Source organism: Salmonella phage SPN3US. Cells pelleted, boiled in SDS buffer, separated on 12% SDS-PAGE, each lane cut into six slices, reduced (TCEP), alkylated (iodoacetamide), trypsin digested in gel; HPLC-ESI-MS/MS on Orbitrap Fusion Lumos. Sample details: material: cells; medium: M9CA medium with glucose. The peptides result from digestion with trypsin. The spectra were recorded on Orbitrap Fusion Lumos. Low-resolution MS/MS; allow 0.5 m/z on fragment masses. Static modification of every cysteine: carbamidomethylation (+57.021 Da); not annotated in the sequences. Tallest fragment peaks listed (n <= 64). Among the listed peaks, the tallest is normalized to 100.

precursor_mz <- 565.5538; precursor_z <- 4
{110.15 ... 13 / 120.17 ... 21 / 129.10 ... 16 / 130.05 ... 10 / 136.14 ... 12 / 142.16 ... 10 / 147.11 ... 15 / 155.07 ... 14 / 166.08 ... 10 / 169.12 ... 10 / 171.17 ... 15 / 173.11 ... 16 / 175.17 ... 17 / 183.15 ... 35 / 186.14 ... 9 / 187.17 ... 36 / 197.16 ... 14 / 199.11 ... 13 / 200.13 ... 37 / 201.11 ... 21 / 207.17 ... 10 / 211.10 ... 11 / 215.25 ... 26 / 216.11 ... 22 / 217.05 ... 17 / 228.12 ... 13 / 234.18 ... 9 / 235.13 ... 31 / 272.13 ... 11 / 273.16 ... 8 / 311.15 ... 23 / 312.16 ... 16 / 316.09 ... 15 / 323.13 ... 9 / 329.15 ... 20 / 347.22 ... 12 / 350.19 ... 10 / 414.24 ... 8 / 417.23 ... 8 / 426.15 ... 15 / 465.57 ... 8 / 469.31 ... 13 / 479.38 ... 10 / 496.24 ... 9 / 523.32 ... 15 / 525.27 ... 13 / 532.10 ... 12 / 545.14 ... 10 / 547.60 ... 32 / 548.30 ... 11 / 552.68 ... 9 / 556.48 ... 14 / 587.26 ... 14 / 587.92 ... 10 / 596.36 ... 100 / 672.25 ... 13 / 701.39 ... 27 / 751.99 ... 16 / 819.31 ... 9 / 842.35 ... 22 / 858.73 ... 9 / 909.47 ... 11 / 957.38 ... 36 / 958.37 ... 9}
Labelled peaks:
| m/z | ion |
|---|---|
| 147.11 | y(1) |
| 469.31 | y(4) |
| 235.13 | y(4)(2+) |
| 842.35 | y(7) |
| 957.38 | y(8) |
| 479.38 | y(8)(2+) |
| 547.60 | y(9)(2+) |
| 596.36 | y(10)(2+) |
| 701.39 | y(12)(2+) |
| 751.99 | y(13)(2+) |
| 909.47 | y(16)(2+) |
| 215.25 | b(2) |
| 329.15 | b(3) |
| 197.16 | b(2)-H2O |
| 311.15 | b(3)-H2O |
| 525.27 | b(5)-H2O |
| 187.17 | a(2) |
| 110.15 | immonium H |
| 958.37 | y(8)+i |
Interpretation: ITNITDVTPIPHN(deam)GCRPPKK (85%); none of these (15%)
Chemical formula: C98H163N29O30S
Calculated mass: 2258.1841 Da
Precursor mass error: +0.9 ppm
Share of listed intensity explained: 44%
Backbone bonds with an ion: 11 of 19
Precursor neutral mass: 2258.186 Da